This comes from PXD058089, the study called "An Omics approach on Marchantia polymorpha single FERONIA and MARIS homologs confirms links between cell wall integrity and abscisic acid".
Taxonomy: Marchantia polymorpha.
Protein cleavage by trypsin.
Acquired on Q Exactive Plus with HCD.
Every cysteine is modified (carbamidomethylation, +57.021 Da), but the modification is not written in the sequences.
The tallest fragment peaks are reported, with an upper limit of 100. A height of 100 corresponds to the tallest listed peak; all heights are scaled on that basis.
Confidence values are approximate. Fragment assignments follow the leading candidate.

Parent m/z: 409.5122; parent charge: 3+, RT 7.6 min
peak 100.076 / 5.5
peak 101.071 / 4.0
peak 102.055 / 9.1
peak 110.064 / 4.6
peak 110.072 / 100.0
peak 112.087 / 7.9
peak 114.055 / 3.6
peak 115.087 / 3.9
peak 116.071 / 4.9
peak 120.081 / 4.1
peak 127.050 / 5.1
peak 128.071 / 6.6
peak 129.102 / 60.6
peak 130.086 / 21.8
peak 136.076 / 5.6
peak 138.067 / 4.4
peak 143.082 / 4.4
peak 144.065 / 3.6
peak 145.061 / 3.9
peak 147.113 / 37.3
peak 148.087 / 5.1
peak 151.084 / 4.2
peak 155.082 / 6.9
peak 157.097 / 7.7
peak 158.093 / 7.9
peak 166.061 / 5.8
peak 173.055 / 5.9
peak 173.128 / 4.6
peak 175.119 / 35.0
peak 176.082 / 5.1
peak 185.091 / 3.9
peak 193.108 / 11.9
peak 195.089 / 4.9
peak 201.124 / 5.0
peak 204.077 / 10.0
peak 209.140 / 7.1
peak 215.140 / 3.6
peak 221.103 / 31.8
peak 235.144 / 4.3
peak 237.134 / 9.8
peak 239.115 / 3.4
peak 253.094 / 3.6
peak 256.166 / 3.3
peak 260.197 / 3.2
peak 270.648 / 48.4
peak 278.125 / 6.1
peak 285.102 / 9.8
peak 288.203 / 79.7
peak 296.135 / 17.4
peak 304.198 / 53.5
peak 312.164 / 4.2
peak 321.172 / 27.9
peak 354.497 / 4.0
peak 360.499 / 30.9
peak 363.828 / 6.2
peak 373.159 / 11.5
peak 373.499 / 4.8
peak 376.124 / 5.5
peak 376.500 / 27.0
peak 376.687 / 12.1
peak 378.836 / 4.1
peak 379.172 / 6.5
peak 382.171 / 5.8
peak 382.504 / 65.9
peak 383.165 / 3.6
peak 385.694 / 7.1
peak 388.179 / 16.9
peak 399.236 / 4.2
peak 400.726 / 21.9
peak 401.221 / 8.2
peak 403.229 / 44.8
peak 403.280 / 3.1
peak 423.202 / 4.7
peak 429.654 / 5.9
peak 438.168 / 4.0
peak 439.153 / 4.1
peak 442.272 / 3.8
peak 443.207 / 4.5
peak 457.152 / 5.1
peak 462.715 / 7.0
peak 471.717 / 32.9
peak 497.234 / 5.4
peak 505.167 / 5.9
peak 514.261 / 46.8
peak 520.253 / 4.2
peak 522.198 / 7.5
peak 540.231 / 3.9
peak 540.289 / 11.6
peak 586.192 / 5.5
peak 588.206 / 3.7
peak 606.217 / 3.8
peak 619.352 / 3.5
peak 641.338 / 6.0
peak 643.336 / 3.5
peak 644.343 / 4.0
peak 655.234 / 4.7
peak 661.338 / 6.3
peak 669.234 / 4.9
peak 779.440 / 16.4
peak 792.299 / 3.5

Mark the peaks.
175.119 y1, 288.203 y2, 403.229 y3, 540.289 y4, 270.648 y4^2+, 641.338 y5, 321.172 y5^2+, 385.694 y6^2+, 443.207 y7^2+, 471.717 y8^2+, 360.499 y9^3+, 285.102 b2, 457.152 b4, 586.192 b5, 158.093 y1-NH3, 312.164 y5-H2O^2+, 376.687 y6-H2O^2+, 462.715 y8-H2O^2+, 221.103 b2-CH4SO, 278.125 b3-CH4SO, 522.198 b5-CH4SO, 669.234 b6-H2O, 388.179 parent-CH4SO^3+, 102.055 immonium E, 110.072 immonium H, 112.087 immonium R-NH3

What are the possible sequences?
M[+15.9949]HGDETHDLR, probability 0.99